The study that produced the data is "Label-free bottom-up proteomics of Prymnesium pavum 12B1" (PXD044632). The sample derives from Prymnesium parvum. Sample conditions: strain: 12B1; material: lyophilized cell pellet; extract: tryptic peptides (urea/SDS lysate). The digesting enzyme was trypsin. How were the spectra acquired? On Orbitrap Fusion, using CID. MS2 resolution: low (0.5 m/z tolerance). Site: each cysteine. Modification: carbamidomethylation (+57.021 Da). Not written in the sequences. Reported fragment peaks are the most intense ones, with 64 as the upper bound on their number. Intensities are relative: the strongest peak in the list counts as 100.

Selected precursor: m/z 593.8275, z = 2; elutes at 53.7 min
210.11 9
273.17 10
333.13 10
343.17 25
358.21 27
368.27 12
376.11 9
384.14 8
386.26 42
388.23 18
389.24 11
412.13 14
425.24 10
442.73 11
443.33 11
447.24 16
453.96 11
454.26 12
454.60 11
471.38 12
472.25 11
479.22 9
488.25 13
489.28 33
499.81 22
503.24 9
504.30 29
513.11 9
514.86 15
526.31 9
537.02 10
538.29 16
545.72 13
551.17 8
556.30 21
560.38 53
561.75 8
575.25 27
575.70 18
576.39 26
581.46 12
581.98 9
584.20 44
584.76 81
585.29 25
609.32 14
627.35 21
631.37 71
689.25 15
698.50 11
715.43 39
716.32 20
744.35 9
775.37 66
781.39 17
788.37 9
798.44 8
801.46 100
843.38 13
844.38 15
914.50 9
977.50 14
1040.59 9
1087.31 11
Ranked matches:
- SAGGIGLAATNVR: 0.99
Chemical formula: C49H87N17O17
Calculated monoisotopic mass: 1185.6466 Da
Precursor mass error: -5.2 ppm
Share of listed intensity explained: 47%
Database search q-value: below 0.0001
Protein's organism: Prymnesium parvum
Marked peaks:
388.23 → y3
489.28 → y4
560.38 → y5
631.37 → y6
744.35 → y7
801.46 → y8
914.50 → y9
514.86 → y11²⁺
273.17 → b4
386.26 → b5
443.33 → b6
556.30 → b7
627.35 → b8
698.50 → b9
368.27 → b5-H2O
425.24 → b6-H2O
538.29 → b7-H2O
609.32 → b8-H2O
781.39 → b10-H2O
358.21 → a5
584.76 → precursor-H2O²⁺